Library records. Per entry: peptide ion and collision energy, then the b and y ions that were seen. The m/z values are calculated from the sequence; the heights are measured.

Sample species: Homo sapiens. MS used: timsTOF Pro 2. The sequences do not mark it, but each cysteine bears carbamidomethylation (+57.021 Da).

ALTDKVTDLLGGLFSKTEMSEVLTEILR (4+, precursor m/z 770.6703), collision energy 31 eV
MZ=288.20|INT=104 y2
MZ=401.29|INT=344 y3
MZ=479.27|INT=146 b9 2+
MZ=535.81|INT=260 b10 2+
MZ=564.32|INT=510 b11 2+
MZ=592.83|INT=406 b12 2+
MZ=595.83|INT=115 y10 2+
MZ=631.38|INT=1000 y5
MZ=744.46|INT=208 y6
MZ=843.53|INT=104 y7
MZ=844.44|INT=500 b8
MZ=945.51|INT=396 b18 2+
MZ=1005.53|INT=323 y18 2+
MZ=1059.60|INT=292 y9
MZ=1119.07|INT=365 b21 2+
MZ=1127.63|INT=115 b11
MZ=1168.61|INT=115 b22 2+
MZ=1340.19|INT=104 b25 2+
MZ=1444.80|INT=312 b14

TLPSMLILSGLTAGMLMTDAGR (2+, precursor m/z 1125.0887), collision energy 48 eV
MZ=303.18|INT=706 y3
MZ=418.20|INT=515 y4
MZ=519.25|INT=603 y5
MZ=643.35|INT=779 b6
MZ=650.29|INT=412 y6
MZ=756.43|INT=353 b7
MZ=763.38|INT=323 y7
MZ=869.52|INT=618 b8
MZ=894.42|INT=147 y8
MZ=951.44|INT=323 y9
MZ=1013.57|INT=765 b10
MZ=1022.48|INT=574 y10
MZ=1123.52|INT=500 y11
MZ=1126.65|INT=177 b11
MZ=1227.70|INT=323 b12
MZ=1236.61|INT=1000 y12
MZ=1293.63|INT=162 y13
MZ=1355.76|INT=191 b14
MZ=1380.66|INT=338 y14
MZ=1493.75|INT=177 y15

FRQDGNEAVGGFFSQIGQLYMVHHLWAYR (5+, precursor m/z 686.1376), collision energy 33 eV
MZ=304.18|INT=337 b2
MZ=338.18|INT=596 y2
MZ=409.22|INT=764 y3
MZ=423.22|INT=494 y6 2+
MZ=424.19|INT=764 b7 2+
MZ=491.75|INT=438 y7 2+
MZ=541.29|INT=517 y8 2+
MZ=547.26|INT=135 b4
MZ=595.30|INT=596 y4
MZ=604.28|INT=494 b5
MZ=606.81|INT=472 y9 2+
MZ=639.80|INT=629 b12 2+
MZ=688.34|INT=483 y10 2+
MZ=708.38|INT=281 y5
MZ=713.33|INT=427 b13 2+
MZ=718.33|INT=225 b6
MZ=744.88|INT=405 y11 2+
MZ=837.42|INT=820 y13 2+
MZ=845.44|INT=270 y6
MZ=847.37|INT=124 b7
MZ=893.96|INT=494 y14 2+
MZ=918.41|INT=730 b8
MZ=982.50|INT=124 y7
MZ=1001.51|INT=1000 y16 2+
MZ=1017.47|INT=348 b9
MZ=1075.04|INT=124 y17 2+
MZ=1081.57|INT=427 y8
MZ=1131.52|INT=416 b11
MZ=1212.61|INT=270 y9
MZ=1488.76|INT=506 y11

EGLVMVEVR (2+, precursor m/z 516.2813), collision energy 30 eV
MZ=274.19|INT=537 y2
MZ=300.16|INT=44 b3
MZ=403.23|INT=542 y3
MZ=502.30|INT=410 y4
MZ=633.34|INT=1000 y5
MZ=732.41|INT=201 y6
MZ=845.49|INT=105 y7

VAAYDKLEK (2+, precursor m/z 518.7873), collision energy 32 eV
MZ=276.16|INT=295 y2
MZ=389.24|INT=571 y3
MZ=517.33|INT=414 y4
MZ=520.24|INT=195 b5
MZ=632.36|INT=663 y5
MZ=648.34|INT=38 b6
MZ=761.42|INT=46 b7
MZ=795.42|INT=510 y6
MZ=866.46|INT=521 y7
MZ=937.50|INT=1000 y8

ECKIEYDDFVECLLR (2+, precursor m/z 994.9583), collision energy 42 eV
MZ=288.20|INT=353 y2
MZ=290.08|INT=1000 b2
MZ=401.29|INT=412 y3
MZ=418.18|INT=412 b3
MZ=531.26|INT=191 b4
MZ=561.32|INT=368 y4
MZ=660.30|INT=427 b5
MZ=690.36|INT=338 y5
MZ=789.43|INT=647 y6
MZ=936.50|INT=500 y7
MZ=938.39|INT=309 b7
MZ=1051.52|INT=382 y8
MZ=1053.42|INT=368 b8
MZ=1166.55|INT=897 y9
MZ=1329.61|INT=824 y10
MZ=1458.66|INT=147 y11
MZ=1571.74|INT=162 y12

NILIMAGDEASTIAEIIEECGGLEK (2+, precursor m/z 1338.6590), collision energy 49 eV
MZ=341.22|INT=431 b3
MZ=454.30|INT=471 b4
MZ=585.34|INT=196 b5
MZ=656.38|INT=471 b6
MZ=663.31|INT=882 y6
MZ=713.40|INT=843 b7
MZ=792.36|INT=1000 y7
MZ=957.47|INT=196 b9
MZ=1028.51|INT=392 b10
MZ=1034.48|INT=529 y9
MZ=1147.57|INT=510 y10
MZ=1276.61|INT=196 y11
MZ=1329.67|INT=510 b13
MZ=1347.65|INT=216 y12
MZ=1400.71|INT=392 b14
MZ=1460.73|INT=412 y13

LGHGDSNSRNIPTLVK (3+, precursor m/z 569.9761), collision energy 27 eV
MZ=279.19|INT=512 y5 2+
MZ=460.31|INT=194 y4
MZ=462.72|INT=225 b9 2+
MZ=557.37|INT=1000 y5
MZ=567.25|INT=357 b6
MZ=576.28|INT=760 b11 2+
MZ=624.81|INT=520 b12 2+
MZ=781.41|INT=171 b15 2+
MZ=784.49|INT=178 y7
MZ=924.43|INT=256 b9
MZ=1151.56|INT=202 b11

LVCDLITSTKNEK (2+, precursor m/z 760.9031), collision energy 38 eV
MZ=213.16|INT=671 b2
MZ=373.19|INT=425 b3
MZ=390.20|INT=137 y3
MZ=488.22|INT=794 b4
MZ=518.29|INT=1000 y4
MZ=601.30|INT=301 b5
MZ=619.34|INT=521 y5
MZ=706.37|INT=671 y6
MZ=714.39|INT=356 b6
MZ=807.42|INT=781 y7
MZ=815.43|INT=384 b7
MZ=920.50|INT=712 y8
MZ=1003.51|INT=137 b9
MZ=1033.59|INT=137 y9
MZ=1148.62|INT=397 y10
MZ=1308.65|INT=863 y11